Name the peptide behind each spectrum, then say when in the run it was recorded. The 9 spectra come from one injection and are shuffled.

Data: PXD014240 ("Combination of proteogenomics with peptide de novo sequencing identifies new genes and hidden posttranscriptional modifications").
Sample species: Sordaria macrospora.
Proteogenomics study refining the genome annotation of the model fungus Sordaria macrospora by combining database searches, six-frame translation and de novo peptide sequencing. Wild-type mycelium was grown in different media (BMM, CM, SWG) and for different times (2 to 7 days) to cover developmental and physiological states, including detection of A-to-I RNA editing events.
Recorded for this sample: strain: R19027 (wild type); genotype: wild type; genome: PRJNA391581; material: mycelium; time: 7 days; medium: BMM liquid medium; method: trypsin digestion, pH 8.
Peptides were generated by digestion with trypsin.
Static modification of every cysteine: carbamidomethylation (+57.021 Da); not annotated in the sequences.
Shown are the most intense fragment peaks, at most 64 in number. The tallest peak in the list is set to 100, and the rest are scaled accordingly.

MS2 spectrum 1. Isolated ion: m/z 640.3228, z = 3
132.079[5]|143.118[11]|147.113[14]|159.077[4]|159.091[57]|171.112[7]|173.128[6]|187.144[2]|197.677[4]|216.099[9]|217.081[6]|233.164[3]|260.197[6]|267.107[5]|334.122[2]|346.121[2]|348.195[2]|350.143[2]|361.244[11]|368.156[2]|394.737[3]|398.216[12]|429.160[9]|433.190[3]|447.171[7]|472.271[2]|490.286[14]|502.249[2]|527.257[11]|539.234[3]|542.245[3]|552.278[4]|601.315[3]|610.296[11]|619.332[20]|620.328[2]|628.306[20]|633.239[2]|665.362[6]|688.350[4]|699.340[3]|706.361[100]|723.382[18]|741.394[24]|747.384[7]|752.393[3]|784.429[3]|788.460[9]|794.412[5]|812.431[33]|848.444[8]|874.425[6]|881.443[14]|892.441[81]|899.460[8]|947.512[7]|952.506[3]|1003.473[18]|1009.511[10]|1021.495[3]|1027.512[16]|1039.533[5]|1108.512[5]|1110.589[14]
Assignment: FLHETLASQWSEETIK, probability 0.99
Labelled peaks:
147.11,y1
159.08,int(AS)
159.09,imm(W)
216.10,int(SQ)
217.08,int(SE)
233.16,a2
260.20,y2
267.11,int(HE)
346.12,int(SEE)
350.14,int(HET-H2O)
361.24,y3
368.16,int(HET)
398.22,b3
447.17,int(SEET)
472.27,y4-H2O
490.29,y4
527.26,b4
601.32,y5-H2O
610.30,b5-H2O
619.33,y5
628.31,b5
688.35,y6-H2O
706.36,y6
723.38,b6-H2O
741.39,b6
784.43,a7
794.41,b7-H2O
812.43,b7
874.43,y7-H2O
881.44,b8-H2O
892.44,y7
899.46,b8
1003.47,y8-NH3
1009.51,b9-H2O
1027.51,b9
Eluted at 50.9 min

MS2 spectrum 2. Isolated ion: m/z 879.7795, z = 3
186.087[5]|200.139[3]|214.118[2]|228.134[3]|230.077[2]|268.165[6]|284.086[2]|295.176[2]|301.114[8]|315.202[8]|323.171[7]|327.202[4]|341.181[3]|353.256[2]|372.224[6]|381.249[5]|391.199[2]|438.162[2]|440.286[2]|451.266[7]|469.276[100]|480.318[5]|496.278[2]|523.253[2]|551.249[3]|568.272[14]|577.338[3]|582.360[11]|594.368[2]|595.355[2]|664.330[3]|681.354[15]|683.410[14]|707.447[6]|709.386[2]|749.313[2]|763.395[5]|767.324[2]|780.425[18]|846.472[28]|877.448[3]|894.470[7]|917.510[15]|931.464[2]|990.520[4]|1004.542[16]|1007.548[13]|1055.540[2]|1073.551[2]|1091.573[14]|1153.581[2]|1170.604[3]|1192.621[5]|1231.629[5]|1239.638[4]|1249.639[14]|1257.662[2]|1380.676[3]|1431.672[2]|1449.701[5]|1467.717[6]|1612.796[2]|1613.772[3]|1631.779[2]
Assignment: ANDPGLLVNIYSMGTSSAYTIPGPAK, probability 0.99
Labelled peaks:
186.09,b2
200.14,y2-H2O
214.12,int(VN)
228.13,int(NI)
230.08,int(ND)
268.17,int(PGL)
284.09,b3-NH3
301.11,b3
315.20,y3
323.17,int(PGPA)
327.20,int(LVN)
372.22,y4
381.25,int(PGLL)
391.20,int(NIY)
438.16,b5-NH3
440.29,int(LLVN)
469.28,y5
480.32,int(PGLLV)
551.25,b6-NH3
568.27,b6
582.36,y6
664.33,b7-NH3
681.35,b7
683.41,y7
763.40,b8-NH3
780.43,b8
846.47,y8
877.45,b9-NH3
894.47,b9
917.51,y9
990.52,b10-NH3
1004.54,y10
1007.55,b10
1091.57,y11
1153.58,b11-NH3
1192.62,y12
1231.63,y13-H2O
1239.64,b12-H2O
1249.64,y13
1380.68,y14
1449.70,y15-H2O
1467.72,y15
Eluted at 88.6 min

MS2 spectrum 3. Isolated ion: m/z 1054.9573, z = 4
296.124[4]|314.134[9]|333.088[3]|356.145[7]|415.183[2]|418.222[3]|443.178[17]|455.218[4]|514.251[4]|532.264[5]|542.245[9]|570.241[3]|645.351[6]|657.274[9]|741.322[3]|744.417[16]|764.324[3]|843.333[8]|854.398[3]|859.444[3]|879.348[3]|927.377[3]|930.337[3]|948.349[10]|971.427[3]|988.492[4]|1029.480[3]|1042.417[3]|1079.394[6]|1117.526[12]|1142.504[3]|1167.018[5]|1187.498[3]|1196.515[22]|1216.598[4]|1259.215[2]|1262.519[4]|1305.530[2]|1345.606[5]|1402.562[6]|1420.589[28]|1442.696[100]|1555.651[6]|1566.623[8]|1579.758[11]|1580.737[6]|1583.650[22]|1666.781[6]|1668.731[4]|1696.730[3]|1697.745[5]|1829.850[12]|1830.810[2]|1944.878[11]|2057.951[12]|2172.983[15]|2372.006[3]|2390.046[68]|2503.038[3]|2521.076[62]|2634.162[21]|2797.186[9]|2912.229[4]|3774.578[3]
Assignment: SPEEVDGEKGNYDYLMGCDLDYSHPEVEEDVLNWGR, probability 0.99
Labelled peaks:
296.12,b3-H2O
314.13,b3
333.09,int(GCD)
356.15,int(PEE)
415.18,a4
418.22,y3
443.18,b4
514.25,y4-H2O
532.26,y4
542.25,b5
570.24,int(PEEVD)
645.35,y5
657.27,b6
744.42,y6
843.33,b8
859.44,y7
971.43,b9
988.49,y8
1029.48,y17++
1117.53,y9
1142.50,b11
1167.02,y19++
1216.60,y10
1402.56,b13-H2O
1420.59,b13
1442.70,y12
1555.65,a14
1566.62,b14-NH3
1579.76,y13
1583.65,b14
1666.78,y14
1668.73,a15
1696.73,b15
1697.75,b15 isotope
1829.85,y15
1944.88,y16
2057.95,y17
2172.98,y18
2372.01,y20-H2O
2390.05,y20
2503.04,y21-H2O
2521.08,y21
2634.16,y22
2797.19,y23
2912.23,y24
3774.58,y32
Eluted at 77.9 min

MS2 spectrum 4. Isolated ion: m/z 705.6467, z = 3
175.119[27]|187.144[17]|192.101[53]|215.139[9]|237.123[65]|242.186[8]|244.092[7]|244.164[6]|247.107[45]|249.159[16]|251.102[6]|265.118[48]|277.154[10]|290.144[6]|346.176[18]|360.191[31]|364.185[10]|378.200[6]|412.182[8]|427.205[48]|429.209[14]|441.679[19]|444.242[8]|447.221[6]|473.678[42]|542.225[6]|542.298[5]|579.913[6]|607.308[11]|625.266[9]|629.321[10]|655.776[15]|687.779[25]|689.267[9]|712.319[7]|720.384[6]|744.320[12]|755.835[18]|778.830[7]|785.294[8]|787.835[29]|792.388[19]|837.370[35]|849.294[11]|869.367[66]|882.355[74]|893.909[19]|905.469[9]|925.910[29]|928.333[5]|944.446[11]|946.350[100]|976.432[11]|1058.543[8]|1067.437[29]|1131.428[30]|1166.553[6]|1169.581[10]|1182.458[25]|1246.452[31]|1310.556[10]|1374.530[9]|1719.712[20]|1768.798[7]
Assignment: YTIYSIKDGQPCM(+15.99)DHDR, probability 0.99
Labelled peaks:
175.12,y1
187.14,int(TI-CO)
215.14,int(TI)
237.12,a2
242.19,int(IK)
247.11,b2-H2O
249.16,int(IY-CO)
251.10,int(YS)
265.12,b2
277.15,int(IY)
290.14,y2
346.18,int(IYS-H2O)
360.19,b3-H2O
364.19,int(IYS)
378.20,b3
427.21,y3
429.21,int(KDGQ)
441.68,y7-CH4SO++
444.24,int(SIKD)
473.68,y7++
542.23,y4
579.91,y14+++
625.27,y5-CH4SO
655.78,y11-CH4SO++
687.78,y11++
689.27,y5
712.32,y12-CH4SO++
744.32,y12++
755.84,y13-CH4SO++
785.29,y6-CH4SO
787.84,y13++
837.37,y14-CH4SO++
849.29,y6
869.37,y14++
882.36,y7-CH4SO
893.91,y15-CH4SO++
925.91,y15++
928.33,y7-H2O
946.35,y7
976.43,y16++
1067.44,y9-CH4SO
1131.43,y9
1169.58,b10
1182.46,y10-CH4SO
1246.45,y10
1310.56,y11-CH4SO
1719.71,y14-H2O
Eluted at 27.2 min

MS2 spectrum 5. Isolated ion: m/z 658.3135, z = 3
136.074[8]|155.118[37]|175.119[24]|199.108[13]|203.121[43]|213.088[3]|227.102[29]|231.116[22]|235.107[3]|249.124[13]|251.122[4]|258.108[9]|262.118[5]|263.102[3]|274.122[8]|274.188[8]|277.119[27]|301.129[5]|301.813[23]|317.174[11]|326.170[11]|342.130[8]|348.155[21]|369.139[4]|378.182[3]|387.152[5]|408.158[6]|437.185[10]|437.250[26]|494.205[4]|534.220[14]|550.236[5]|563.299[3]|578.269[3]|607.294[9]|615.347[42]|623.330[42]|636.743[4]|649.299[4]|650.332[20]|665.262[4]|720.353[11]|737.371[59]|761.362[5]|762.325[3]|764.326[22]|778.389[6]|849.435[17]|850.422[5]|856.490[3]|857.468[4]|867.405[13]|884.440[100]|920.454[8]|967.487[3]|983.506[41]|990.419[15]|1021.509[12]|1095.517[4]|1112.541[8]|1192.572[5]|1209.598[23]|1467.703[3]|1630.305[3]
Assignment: VMFEAADPEVFNWYVR, probability 0.99
Labelled peaks:
136.07,imm(Y)
175.12,y1
199.11,int(PE-CO)
203.12,a2
213.09,int(DP)
227.10,int(PE)
231.12,b2
249.12,int(FE-CO)
258.11,int(AAD)
262.12,int(FN)
274.19,y2
277.12,int(FE)
301.13,int(NW)
326.17,int(PEV)
342.13,int(DPE)
348.16,int(FEA)
378.18,b3
387.15,int(EAAD)
408.16,int(MFE)
437.25,y3
578.27,b5
623.33,y4
649.30,b6
720.35,y5-NH3
737.37,y5
764.33,b7
867.41,y6-NH3
884.44,y6
983.51,y7
990.42,b9
1095.52,y8-NH3
1112.54,y8
1192.57,y9-NH3
1209.60,y9
Probably mixed in: LCYVALDFEQEIQTAAQSSSLEK [z=4] - b2 274.12, b3 437.19, y5 563.30, b5 607.29, y6 650.33, y7 778.39, y8 849.44, y10 1021.51
Eluted at 89.4 min

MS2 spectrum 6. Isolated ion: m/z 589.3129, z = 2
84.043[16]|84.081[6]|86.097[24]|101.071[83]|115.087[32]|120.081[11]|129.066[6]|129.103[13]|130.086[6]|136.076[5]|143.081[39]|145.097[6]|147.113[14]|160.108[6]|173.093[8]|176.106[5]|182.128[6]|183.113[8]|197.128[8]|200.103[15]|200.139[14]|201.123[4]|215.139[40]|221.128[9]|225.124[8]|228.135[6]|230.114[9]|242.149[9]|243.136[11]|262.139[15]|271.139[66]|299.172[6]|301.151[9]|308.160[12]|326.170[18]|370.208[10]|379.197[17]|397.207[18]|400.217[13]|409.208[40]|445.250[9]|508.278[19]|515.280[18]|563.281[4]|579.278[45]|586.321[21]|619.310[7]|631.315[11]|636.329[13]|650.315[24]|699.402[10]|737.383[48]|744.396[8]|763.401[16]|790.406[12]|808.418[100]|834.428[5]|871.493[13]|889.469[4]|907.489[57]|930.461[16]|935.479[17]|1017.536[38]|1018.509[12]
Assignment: AAQVATQVFDK, probability 0.99
Labelled peaks:
84.04,imm(Q-NH3)
84.08,imm(K-NH3)
101.07,imm(Q)
115.09,a2
120.08,imm(F)
129.10,y1-H2O
130.09,y1-NH3
143.08,b2
145.10,int(AT-CO)
147.11,y1
173.09,int(AT)
200.10,int(AQ)
200.14,int(QV-CO)
228.14,int(QV)
230.11,int(TQ)
262.14,y2
271.14,b3
299.17,int(AQV)
301.15,int(ATQ)
370.21,b4
400.22,int(QVAT)
409.21,y3
508.28,y4
619.31,y5-NH3
636.33,y5
737.38,y6
790.41,y7-H2O
808.42,y7
889.47,y8-H2O
907.49,y8
1017.54,y9-H2O
1018.51,y9-NH3
Probably mixed in: FTGELADGVNR [z=2] - y4 445.25, y6 631.32, y7 744.40, y9 930.46
Eluted at 29.4 min

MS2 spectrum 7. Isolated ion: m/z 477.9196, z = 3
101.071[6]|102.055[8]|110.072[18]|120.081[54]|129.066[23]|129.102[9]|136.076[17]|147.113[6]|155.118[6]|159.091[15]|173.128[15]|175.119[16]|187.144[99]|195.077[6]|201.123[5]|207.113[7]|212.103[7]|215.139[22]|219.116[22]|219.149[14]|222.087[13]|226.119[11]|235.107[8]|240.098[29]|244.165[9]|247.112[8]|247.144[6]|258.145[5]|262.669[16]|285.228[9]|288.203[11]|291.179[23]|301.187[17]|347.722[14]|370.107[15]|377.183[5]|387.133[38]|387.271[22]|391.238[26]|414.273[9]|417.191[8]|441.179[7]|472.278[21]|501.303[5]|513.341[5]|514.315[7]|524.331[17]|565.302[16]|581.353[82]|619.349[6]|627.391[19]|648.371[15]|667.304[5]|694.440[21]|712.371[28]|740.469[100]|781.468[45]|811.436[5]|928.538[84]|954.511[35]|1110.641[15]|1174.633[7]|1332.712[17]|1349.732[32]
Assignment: EQM(+15.99)VFSIGHVLR, probability 0.99
Labelled peaks:
101.07,imm(Q)
102.06,a1
110.07,imm(H)
120.08,imm(F)
173.13,int(SI-CO)
175.12,y1
201.12,int(SI)
207.11,int(FS-CO)
219.12,int(M(+15.99)V-CO)
219.15,int(VF-CO)
235.11,int(FS)
240.10,b2-H2O
247.11,int(M(+15.99)V)
247.14,int(VF)
258.15,int(SIG)
262.67,y4++
288.20,y2
291.18,y5++
347.72,y6++
387.13,b3-H2O
387.27,y3
391.24,y7++
524.33,y4
581.35,y5
694.44,y6
781.47,y7
928.54,y8
1110.64,y10-CH4SO
1174.63,y10
Probably mixed in: TIINVLGPK [z=2] - y1 147.11, b2 215.14, y2 244.17, y3 301.19, y4 414.27, y5 513.34, y7 740.47
Eluted at 47.3 min

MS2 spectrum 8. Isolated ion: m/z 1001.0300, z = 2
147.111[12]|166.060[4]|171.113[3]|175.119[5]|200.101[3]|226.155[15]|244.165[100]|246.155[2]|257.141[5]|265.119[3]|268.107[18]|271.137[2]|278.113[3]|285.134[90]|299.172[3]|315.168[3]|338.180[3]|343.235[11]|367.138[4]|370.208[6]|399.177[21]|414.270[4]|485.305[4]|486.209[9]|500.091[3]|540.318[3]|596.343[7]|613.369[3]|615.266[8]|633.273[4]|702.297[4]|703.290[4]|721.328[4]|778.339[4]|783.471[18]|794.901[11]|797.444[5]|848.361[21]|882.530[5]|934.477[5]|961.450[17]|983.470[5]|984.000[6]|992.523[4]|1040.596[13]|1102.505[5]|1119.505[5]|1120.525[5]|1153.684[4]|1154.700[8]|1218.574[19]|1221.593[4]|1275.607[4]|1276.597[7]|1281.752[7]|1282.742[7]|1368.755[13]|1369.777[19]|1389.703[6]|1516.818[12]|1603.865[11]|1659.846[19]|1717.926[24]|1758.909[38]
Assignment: FHNSFSGALSAVGLQAAVPK, probability 0.99
Labelled peaks:
147.11,y1
171.11,int(AV)
200.10,int(QA)
226.16,y2-H2O
244.17,y2
257.14,a2
271.14,int(QAA)
285.13,b2
299.17,int(GLQ)
315.17,int(SAVG)
343.24,y3
370.21,int(GLQA)
399.18,b3
414.27,y4
485.31,y5
486.21,b4
596.34,y6-NH3
613.37,y6
615.27,b5-H2O
633.27,b5
702.30,b6-H2O
703.29,b6-NH3
783.47,y8
848.36,b8
882.53,y9
961.45,b9
992.52,prec-NH3++
1040.60,y11
1102.51,b11-NH3
1119.51,b11
1153.68,y12
1218.57,b12
1275.61,b13
1281.75,y14
Eluted at 63.3 min

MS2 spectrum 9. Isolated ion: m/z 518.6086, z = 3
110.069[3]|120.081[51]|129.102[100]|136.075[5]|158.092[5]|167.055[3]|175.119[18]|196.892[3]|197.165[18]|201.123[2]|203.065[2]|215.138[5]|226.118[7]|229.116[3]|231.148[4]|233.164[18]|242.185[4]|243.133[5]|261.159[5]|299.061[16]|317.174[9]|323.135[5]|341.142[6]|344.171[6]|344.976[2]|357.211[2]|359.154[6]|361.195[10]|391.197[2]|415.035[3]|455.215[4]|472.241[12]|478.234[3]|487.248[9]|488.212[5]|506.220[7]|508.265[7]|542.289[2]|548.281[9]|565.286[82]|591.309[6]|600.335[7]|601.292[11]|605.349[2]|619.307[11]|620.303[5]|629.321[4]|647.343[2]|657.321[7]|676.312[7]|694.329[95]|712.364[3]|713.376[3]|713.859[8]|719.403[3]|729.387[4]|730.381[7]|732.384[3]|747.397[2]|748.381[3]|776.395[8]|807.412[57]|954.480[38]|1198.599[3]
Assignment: KIDDKFLEGFWR, probability 0.99
Labelled peaks:
120.08,imm(F)
158.09,y1-NH3
175.12,y1
201.12,int(ID-CO)
215.14,int(LE-CO)
229.12,int(ID)
233.16,int(FL-CO)
242.19,b2
243.13,int(LE)
261.16,int(FL)
344.17,y2-NH3
357.21,b3
359.15,int(DDK)
361.20,y2
391.20,int(DKF)
455.22,b4-NH3
472.24,b4
506.22,int(DDKF)
508.27,y3
565.29,y4
600.34,b5
676.31,y5-H2O
694.33,y5
719.40,a6
729.39,b6-H2O
730.38,b6-NH3
747.40,b6
807.41,y6
954.48,y7
Eluted at 59.9 min